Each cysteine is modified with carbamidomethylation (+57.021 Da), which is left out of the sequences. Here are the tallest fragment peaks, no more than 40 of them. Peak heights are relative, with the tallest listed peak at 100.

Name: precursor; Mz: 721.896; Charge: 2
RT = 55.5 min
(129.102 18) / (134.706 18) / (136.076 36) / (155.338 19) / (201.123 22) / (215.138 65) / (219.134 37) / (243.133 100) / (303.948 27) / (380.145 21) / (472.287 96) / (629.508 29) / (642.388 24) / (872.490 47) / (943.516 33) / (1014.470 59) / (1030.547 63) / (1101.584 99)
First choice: ELVASATEAVPISR
Match confidence: very strong
Modifications: none | Theoretical neutral mass: 1441.7777 Da | Explained intensity: 67% | Bonds covered: 7 of 13 | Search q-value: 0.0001 | Source protein: Protein PRRC2A (Prrc2a, Q7TSC1) | Location: 1783-1796 | Organism: Mus musculus | Stretches of unproven order: E1-L2, T7-E8, A9-V10, P11-R14
Annotation: 472.287 y4 | 642.388 y6 | 872.490 y8 | 943.516 y9 | 1030.547 y10 | 1101.584 y11 | 243.133 b2 | 215.138 a2 | 201.123 internal-IS

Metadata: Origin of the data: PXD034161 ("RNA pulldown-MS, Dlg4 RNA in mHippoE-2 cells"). The sample derives from Mus musculus. Sample details: strain: mHippoE-2; material: hippocampal cell line lysate; extract: RNA pulldown, streptavidin-agarose, biotin elution. Proteins were digested with trypsin. Instrument used: Q Exactive HF.